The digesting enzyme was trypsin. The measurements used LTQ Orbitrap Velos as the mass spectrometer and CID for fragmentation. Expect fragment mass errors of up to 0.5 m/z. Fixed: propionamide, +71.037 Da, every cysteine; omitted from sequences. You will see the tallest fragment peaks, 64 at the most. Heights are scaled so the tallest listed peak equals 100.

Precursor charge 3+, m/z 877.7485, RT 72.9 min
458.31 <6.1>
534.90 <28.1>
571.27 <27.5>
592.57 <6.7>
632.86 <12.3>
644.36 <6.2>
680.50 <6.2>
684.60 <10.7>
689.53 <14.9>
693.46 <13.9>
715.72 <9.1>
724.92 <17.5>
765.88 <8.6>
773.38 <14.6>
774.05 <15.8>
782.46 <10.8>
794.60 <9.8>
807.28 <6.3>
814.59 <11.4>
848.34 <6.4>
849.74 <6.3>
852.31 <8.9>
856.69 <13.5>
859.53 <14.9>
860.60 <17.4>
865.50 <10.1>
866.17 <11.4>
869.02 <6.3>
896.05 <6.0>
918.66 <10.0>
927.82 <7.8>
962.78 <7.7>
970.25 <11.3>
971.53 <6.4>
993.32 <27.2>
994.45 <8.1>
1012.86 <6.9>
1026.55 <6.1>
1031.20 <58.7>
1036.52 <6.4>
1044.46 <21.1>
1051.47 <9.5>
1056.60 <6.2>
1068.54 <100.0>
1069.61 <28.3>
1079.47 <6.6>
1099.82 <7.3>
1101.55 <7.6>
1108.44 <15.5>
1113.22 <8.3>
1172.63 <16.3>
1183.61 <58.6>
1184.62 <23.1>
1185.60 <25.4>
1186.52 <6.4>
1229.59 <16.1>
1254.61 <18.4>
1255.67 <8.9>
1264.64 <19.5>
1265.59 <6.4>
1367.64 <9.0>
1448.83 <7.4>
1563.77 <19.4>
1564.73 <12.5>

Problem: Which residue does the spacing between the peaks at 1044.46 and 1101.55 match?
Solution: The two peaks differ by 57.09; this matches glycine (G), residue mass 57.02.

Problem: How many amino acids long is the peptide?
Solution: 22 amino acid residues.

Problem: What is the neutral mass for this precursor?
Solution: Subtract 1.00728 from the m/z and multiply the result by 3: 2630.224 Da.

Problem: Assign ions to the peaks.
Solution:
| m/z | ion |
|---|---|
| 693.46 | y5 |
| 971.53 | y7 |
| 1068.54 | y8 |
| 534.90 | y8 2+ |
| 1183.61 | y9 |
| 1254.61 | y10 |
| 1367.64 | y11 |
| 684.60 | y11 2+ |
| 765.88 | y12 2+ |
| 794.60 | y13 2+ |
| 918.66 | y15 2+ |
| 1031.20 | y17 2+ |
| 571.27 | b5 |
| 1044.46 | b9 |
| 1101.55 | b10 |
| 1264.64 | b11 |
| 632.86 | b11 2+ |
| 689.53 | b12 2+ |
| 1448.83 | b13 |
| 724.92 | b13 2+ |
| 1563.77 | b14 |
| 782.46 | b14 2+ |
| 970.25 | b17 2+ |
| 1108.44 | b19 2+ |
| 1172.63 | b20 2+ |
| 1026.55 | b9-H2O |
| 680.50 | b12-H2O 2+ |
| 773.38 | b14-H2O 2+ |
| 1051.47 | b18 2+ or y8-NH3 |
| 1069.61 | y8 M+1 |
| 1184.62 | y9 M+1 |
| 1255.67 | y10 M+1 |
| 1265.59 | b11 M+1 |
| 1564.73 | b14 M+1 |

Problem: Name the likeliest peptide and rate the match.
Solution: LDIDNPQTM[Oxidation]GYLADPDYYLEIR
Chance of being right: 99%
Other contenders: none